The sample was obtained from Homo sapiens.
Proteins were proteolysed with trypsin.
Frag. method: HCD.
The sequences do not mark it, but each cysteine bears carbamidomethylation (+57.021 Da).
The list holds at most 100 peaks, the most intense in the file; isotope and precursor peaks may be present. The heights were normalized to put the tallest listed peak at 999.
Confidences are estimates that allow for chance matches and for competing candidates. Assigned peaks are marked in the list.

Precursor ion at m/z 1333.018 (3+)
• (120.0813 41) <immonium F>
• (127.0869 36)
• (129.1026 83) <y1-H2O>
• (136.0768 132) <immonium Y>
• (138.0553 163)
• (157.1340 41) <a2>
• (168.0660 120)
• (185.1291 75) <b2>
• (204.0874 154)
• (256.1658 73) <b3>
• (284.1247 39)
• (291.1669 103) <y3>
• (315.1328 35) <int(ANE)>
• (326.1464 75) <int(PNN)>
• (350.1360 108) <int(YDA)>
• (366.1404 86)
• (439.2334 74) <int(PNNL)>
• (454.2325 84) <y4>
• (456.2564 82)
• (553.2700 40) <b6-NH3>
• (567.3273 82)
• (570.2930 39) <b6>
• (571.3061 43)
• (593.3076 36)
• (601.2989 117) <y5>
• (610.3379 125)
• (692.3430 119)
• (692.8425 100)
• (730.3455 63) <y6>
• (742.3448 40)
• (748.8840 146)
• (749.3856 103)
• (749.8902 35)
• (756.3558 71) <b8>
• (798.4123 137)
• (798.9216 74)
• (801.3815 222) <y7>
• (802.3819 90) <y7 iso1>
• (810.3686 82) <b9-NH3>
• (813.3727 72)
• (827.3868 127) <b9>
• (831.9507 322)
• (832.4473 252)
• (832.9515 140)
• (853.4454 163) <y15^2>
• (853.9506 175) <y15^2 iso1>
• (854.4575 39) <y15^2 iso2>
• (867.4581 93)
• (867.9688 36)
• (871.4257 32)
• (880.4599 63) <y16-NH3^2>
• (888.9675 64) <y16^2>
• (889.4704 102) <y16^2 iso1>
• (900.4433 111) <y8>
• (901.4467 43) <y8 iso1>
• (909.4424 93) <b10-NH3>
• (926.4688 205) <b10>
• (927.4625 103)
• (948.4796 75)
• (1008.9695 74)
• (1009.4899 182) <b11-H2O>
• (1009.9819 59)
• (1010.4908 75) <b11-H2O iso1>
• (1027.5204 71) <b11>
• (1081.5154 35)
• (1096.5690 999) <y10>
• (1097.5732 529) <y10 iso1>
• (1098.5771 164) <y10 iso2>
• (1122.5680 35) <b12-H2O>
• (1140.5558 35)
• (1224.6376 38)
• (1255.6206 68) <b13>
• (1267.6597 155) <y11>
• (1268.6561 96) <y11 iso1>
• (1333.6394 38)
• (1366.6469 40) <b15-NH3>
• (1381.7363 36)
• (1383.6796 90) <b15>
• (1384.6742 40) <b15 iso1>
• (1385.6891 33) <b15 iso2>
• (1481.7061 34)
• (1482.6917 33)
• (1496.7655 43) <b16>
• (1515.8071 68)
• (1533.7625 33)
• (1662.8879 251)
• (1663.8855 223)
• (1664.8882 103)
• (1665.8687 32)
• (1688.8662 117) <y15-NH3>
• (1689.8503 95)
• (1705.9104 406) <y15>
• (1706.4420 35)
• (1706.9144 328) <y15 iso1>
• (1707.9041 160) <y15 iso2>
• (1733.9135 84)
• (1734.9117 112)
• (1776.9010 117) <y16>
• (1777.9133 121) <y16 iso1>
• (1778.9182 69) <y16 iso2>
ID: AIAANEADAVTLDAGLVYDAYLAPNNLK[+43.0058]PVVAEFYGSK 0.99
Mods: carbamylation on K28
Molecular formula: C181H278N44O58
Monoisotopic mass: 3996.0157 Da
Explained intensity: 61%
From protein: Serotransferrin (TF, P02787)
Location: 70-107
Protein's organism: Homo sapiens
Neutral mass: 3996.032 Da
Residues the ladder does not order: A1-I2, A4-E6, A7-D8, L12-D13, A14-G15, V17-L22, P24-L27, P29-V30, G36-K38